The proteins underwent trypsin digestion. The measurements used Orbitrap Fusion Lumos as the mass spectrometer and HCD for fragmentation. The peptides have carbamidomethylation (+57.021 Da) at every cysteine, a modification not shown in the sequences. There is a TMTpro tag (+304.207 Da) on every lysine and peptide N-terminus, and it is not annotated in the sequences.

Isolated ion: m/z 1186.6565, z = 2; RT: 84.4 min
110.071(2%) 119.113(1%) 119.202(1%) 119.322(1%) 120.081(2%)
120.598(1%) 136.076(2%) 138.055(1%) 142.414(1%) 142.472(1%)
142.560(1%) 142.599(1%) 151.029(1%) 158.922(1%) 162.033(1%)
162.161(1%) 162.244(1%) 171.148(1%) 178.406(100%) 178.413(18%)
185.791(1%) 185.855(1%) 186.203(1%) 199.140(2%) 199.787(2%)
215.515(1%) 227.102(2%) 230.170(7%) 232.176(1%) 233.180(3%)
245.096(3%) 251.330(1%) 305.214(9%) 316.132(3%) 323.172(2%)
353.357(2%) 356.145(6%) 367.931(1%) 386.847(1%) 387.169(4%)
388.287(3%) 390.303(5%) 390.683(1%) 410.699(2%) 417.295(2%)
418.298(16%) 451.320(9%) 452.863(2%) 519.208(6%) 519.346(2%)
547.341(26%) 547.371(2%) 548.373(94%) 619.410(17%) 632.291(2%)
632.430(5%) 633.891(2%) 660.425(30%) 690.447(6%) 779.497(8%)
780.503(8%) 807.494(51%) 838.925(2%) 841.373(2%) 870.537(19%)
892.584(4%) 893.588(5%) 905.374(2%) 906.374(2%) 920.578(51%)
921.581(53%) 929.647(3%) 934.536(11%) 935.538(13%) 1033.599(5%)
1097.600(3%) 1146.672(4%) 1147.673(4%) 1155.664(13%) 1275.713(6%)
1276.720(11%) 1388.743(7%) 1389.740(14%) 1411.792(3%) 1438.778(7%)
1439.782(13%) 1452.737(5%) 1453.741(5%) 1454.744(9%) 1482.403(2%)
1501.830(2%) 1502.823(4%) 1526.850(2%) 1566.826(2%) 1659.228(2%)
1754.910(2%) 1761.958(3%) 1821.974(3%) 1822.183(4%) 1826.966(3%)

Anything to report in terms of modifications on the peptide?
Yes, this peptide carries oxidation on M11.

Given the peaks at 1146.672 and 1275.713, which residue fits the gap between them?
The interval measures 129.041 and matches glutamate (E), residue mass 129.043.

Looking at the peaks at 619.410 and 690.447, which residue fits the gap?
The gap equals 71.037 and corresponds to alanine (A), which has a residue mass of 71.037.

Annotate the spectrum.
120.081 [imm(F)], 136.076 [imm(Y)], 227.102 [internal PE], 245.096 [internal PM(ox)], 305.214 [cleaved tag], 316.132 [internal PM(ox)A], 356.145 [internal PEE], 387.169 [internal PM(ox)AA], 390.303 [a1], 418.298 [b1], 451.320 [y1], 519.208 [internal PEEY], 519.346 [a2], 547.341 [b2], 548.373 [y2], 619.410 [y3], 632.430 [a3], 660.425 [b3], 690.447 [y4], 779.497 [a4], 807.494 [b4], 870.537 [y6-CH4SO], 892.584 [a5], 920.578 [b5], 921.581 [b5 isotope], 934.536 [y6], 1033.599 [y7-CH4SO], 1097.600 [y7], 1146.672 [b7], 1147.673 [b7 isotope], 1275.713 [b8], 1388.743 [y10-CH4SO], 1438.778 [b9], 1452.737 [y10], 1453.741 [y10 isotope], 1501.830 [y11-CH4SO]

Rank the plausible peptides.
* LELFLPEEYPM(ox)AAPK	99%

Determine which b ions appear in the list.
b1, b2, b3, b4, b5, b7, b8 and b9.

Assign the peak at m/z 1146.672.
The ion b7 gives the peak at m/z 1146.672; it corresponds to the first 7 residues (LELFLPE), charge 1+.

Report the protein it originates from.
Ubiquitin-conjugating enzyme E2 N (UBE2N, P61088), residues 54 to 68.

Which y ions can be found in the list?
y1, y2, y3, y4, y6, y7 and y10.